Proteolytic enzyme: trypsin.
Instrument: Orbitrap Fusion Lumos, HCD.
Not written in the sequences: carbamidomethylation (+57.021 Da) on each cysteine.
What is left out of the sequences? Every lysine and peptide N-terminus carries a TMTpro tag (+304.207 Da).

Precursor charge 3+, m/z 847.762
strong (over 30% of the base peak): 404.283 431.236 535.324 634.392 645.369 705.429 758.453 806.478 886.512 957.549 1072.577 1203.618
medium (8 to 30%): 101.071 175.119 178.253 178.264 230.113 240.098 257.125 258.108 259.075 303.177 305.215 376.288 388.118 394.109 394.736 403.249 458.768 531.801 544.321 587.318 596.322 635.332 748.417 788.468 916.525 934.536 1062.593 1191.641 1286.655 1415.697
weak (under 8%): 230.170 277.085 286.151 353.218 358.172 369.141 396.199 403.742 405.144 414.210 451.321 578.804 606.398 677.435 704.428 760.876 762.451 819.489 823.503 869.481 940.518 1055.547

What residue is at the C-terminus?
That is arginine (R).

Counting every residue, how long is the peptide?
Its length is 19 residues.

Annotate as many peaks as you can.
101.071: imm. Q, 175.119: y1, 230.113: int TQ, 240.098: int QE-H2O, 257.125: int QQ, 258.108: int QE, 259.075: int EM[Oxidation]-H2O, 277.085: int EM[Oxidation], 286.151: y2-NH3, 303.177: y2, 305.215: whole tag, 358.172: int TQQ, 376.288: a1, 394.109: int M[Oxidation]MD, 404.283: b1, 405.144: int QEM[Oxidation], 414.210: y3-NH3, 431.236: y3, 535.324: b2, 544.321: y4, 606.398: a3, 634.392: b3, 645.369: y5, 677.435: a4, 705.429: b4, 758.453: y6, 788.468: b5-H2O, 806.478: b5, 869.481: y7-NH3, 886.512: y7, 916.525: b6-H2O, 934.536: b6, 940.518: y8-NH3, 957.549: y8, 1055.547: y9-NH3, 1062.593: b7, 1072.577: y9, 1191.641: b8, 1203.618: y10, 1286.655: y11-CH4SO, 1415.697: y12-CH4SO

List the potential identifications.
VMVATQQEM[Oxidation]MDAQLTLQQR
Confidence: 0.95

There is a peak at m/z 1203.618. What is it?
Ion: y10. m/z: 1203.618. Corresponds to the last 10 residues (MDAQLTLQQR), charge 1+.

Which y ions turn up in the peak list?
y1, y2, y3, y4, y5, y6, y7, y8, y9 and y10.